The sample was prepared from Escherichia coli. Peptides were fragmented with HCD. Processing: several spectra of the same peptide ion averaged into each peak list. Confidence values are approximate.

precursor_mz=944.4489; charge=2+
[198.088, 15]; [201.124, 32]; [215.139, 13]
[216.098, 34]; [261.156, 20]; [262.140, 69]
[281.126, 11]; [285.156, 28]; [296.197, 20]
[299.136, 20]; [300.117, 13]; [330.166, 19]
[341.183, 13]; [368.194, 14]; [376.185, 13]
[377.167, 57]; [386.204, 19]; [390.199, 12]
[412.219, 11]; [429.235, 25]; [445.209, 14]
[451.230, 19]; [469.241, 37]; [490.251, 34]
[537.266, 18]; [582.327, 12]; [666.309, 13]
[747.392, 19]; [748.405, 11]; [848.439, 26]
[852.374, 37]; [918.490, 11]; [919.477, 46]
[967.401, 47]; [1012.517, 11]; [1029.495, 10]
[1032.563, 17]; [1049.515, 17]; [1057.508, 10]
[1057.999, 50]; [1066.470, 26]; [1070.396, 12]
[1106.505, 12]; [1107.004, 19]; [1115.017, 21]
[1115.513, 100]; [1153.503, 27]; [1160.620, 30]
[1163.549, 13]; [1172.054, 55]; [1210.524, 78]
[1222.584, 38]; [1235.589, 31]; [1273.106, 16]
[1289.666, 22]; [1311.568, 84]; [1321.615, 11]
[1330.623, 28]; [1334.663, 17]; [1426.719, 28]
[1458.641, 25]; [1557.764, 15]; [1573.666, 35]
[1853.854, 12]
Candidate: QWM(+15.99)HEGAIATGTVIN(+0.98)DK (secure, 98%)
Modified residues: oxidation on M3 and deamidation on N15 | Calculated monoisotopic mass: 1886.8833 Da | Matched intensity: 27% | Cleavages seen: 10 of 16 | Order not shown by the fragments: Q1-M3, G6-A7, G11-V13, D16-K17
Peak assignments: 262.140 = y2 | 377.167 = y3 | 429.235 = int. TVIN(+0.98) | 451.230 = y9-H2O++ | 490.251 = y4 | 747.392 = y7 | 748.405 = y7 isotope | 848.439 = y8 | 919.477 = y9 | 1032.563 = y10 | 1160.620 = y12 | 1235.589 = b12-CH4SO | 1289.666 = y13 | 1334.663 = b13-CH4SO | 1426.719 = y14